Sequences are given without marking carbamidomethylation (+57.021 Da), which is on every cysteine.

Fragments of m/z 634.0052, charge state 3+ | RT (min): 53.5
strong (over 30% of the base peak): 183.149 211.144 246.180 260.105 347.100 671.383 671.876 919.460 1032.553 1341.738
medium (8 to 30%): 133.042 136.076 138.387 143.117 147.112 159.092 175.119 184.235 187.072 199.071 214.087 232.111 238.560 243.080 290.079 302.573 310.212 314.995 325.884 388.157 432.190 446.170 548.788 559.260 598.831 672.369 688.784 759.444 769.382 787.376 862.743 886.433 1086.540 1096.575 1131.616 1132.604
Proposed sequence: VCEGIPIVLCGNKVDVK (prob. 99%)
Modifications: only the fixed ones; Chemical formula: C82H142N22O25S2; Theoretical neutral mass: 1898.9958 Da; Precursor error: -1.1 ppm; Matched intensity: 65%; Cleavages seen: 9 of 16; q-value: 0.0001; From protein: GTP-binding nuclear protein (ASPBRDRAFT_40949, A0A1L9UNS6); Protein positions: 108-124; Organism: Aspergillus brasiliensis; Observed mass: 1898.994 Da; Order taken from the database: V1-C2, E3-G4, P6-I7, G11-D15
Matched peaks: 133.04 (imm(C(cam))) | 147.11 (y1) | 183.15 (int(IP-CO)) | 187.07 (int(EG)) | 211.14 (int(IP)) | 232.11 (a2) | 246.18 (y2) | 260.11 (b2) | 290.08 (int(CE)) | 310.21 (int(PIV)) | 347.10 (int(CEG)) | 446.17 (b4) | 559.26 (b5) | 671.38 (y12²⁺) | 759.44 (y7) | 769.38 (b7) | 919.46 (y8) | 1032.55 (y9) | 1131.62 (y10) | 1341.74 (y12)

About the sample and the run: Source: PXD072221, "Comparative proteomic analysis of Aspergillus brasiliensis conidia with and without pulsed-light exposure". The material is from Aspergillus brasiliensis CBS 101740. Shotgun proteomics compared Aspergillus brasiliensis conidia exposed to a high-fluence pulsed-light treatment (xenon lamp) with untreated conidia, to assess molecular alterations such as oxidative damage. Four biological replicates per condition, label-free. The sample: strain: CBS 101740; material: conidia; treatment: pulsed light; dose: 1.24 J/cm2. Proteolysis was carried out with trypsin. MS instrument: Q Exactive HF.